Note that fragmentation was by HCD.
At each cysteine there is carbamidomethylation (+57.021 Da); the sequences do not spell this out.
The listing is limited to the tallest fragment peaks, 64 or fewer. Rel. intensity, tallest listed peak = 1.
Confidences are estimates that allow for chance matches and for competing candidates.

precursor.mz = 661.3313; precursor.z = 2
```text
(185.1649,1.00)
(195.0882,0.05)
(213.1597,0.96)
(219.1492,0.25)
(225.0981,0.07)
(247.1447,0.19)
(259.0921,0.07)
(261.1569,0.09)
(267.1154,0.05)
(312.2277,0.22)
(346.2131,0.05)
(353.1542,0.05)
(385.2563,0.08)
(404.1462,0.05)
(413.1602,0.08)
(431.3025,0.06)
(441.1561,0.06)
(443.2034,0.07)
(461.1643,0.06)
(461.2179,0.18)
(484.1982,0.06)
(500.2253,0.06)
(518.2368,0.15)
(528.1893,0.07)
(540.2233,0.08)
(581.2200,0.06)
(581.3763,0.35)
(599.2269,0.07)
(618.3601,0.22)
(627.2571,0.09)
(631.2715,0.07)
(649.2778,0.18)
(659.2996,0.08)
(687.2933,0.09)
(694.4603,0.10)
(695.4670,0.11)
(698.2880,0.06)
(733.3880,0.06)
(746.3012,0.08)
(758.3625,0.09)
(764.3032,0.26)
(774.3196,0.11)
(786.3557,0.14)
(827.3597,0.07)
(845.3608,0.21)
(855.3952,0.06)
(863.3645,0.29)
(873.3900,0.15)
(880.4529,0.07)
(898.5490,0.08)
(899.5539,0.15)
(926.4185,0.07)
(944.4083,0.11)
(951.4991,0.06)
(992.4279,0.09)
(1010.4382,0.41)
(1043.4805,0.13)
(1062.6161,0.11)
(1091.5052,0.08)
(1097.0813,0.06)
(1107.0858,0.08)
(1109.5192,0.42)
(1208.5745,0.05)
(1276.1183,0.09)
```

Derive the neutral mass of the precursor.
1320.648 Da. Working: subtract the proton mass 1.00728 from the m/z, then multiply by 2.

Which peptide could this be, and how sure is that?
IVVFVDMGHSAF
ID confidence: 90%

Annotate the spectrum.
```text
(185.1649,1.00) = a(2)
(195.0882,0.05) = internal GH
(213.1597,0.96) = b(2)
(219.1492,0.25) = internal VF-CO
(225.0981,0.07) = internal HS
(247.1447,0.19) = internal VF
(259.0921,0.07) = unknown
(261.1569,0.09) = unknown
(267.1154,0.05) = unknown
(312.2277,0.22) = b(3)
(346.2131,0.05) = internal VVF
(353.1542,0.05) = internal GHSA
(385.2563,0.08) = unknown
(404.1462,0.05) = unknown
(413.1602,0.08) = internal MGHS
(431.3025,0.06) = unknown
(441.1561,0.06) = internal DMGH
(443.2034,0.07) = y(4)-H2O
(461.1643,0.06) = unknown
(461.2179,0.18) = y(4)
(484.1982,0.06) = unknown
(500.2253,0.06) = y(5)-H2O
(518.2368,0.15) = y(5)
(528.1893,0.07) = unknown
(540.2233,0.08) = unknown
(581.2200,0.06) = unknown
(581.3763,0.35) = unknown
(599.2269,0.07) = unknown
(618.3601,0.22) = unknown
(627.2571,0.09) = unknown
(631.2715,0.07) = y(6)-H2O
(649.2778,0.18) = y(6)
(659.2996,0.08) = unknown
(687.2933,0.09) = unknown
(694.4603,0.10) = unknown
(695.4670,0.11) = unknown
(698.2880,0.06) = unknown
(733.3880,0.06) = unknown
(746.3012,0.08) = y(7)-H2O
(758.3625,0.09) = unknown
(764.3032,0.26) = y(7)
(774.3196,0.11) = unknown
(786.3557,0.14) = unknown
(827.3597,0.07) = unknown
(845.3608,0.21) = y(8)-H2O
(855.3952,0.06) = unknown
(863.3645,0.29) = y(8)
(873.3900,0.15) = unknown
(880.4529,0.07) = unknown
(898.5490,0.08) = unknown
(899.5539,0.15) = unknown
(926.4185,0.07) = unknown
(944.4083,0.11) = unknown
(951.4991,0.06) = unknown
(992.4279,0.09) = y(9)-H2O
(1010.4382,0.41) = y(9)
(1043.4805,0.13) = unknown
(1062.6161,0.11) = unknown
(1091.5052,0.08) = y(10)-H2O
(1097.0813,0.06) = unknown
(1107.0858,0.08) = unknown
(1109.5192,0.42) = y(10)
(1208.5745,0.05) = y(11)
(1276.1183,0.09) = unknown
```

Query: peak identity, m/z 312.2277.
What appears at m/z 312.2277 is b(3), namely the first 3 residues (IVV), charge 1+.

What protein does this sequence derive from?
Heat shock protein 105 kDa (HSPH1, Q92598), residues 197 to 208.